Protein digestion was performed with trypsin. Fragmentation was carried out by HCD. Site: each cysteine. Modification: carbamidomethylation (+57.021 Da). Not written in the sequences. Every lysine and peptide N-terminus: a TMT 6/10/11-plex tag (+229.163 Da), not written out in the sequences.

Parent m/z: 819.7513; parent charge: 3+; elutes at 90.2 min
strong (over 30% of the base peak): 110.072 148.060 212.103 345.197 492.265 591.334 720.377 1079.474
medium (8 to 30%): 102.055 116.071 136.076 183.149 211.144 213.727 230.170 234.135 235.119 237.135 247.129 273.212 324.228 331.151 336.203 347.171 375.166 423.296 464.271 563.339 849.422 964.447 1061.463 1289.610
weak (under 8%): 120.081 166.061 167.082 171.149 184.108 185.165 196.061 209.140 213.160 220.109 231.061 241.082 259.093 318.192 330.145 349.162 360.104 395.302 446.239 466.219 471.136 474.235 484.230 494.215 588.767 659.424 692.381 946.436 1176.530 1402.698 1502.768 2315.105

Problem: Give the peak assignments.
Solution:
imm E	102.055
imm H	110.072
imm F	120.081
imm Y	136.076
y1	148.060
int PL-CO	183.149
int PN-CO	184.108
int LV-CO	185.165
int VH-CO	209.140
int PL	211.144
int PN	212.103
int LV	213.160
cleaved tag	230.170
int DD	231.061
int HP	235.119
int VH	237.135
int EE-H2O	241.082
y2	247.129
int EE	259.093
int PLL	324.228
int VVH	336.203
b1	345.197
int HPN	349.162
int EDD	360.104
int PNY	375.166
int PLLV	423.296
a2	464.271
int PNYV	474.235
b2	492.265
a3	563.339
b3	591.334
int PLLVVH	659.424
a4	692.381
b4	720.377
b5	849.422
b6-H2O	946.436
b6	964.447
b7-H2O	1061.463
b7	1079.474
b8	1176.530
b9	1289.610
b10	1402.698

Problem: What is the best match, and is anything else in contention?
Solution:
1. DFVEEDDPLLVVHPNYVVE (prob. 99%)

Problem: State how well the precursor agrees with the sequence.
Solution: +0.3 ppm, based on a calculated m/z of 819.7511.

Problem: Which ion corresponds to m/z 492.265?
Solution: The peak at m/z 492.265 is b2: the first 2 residues (DF), charge 1+.

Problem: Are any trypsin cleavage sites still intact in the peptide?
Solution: No site was missed.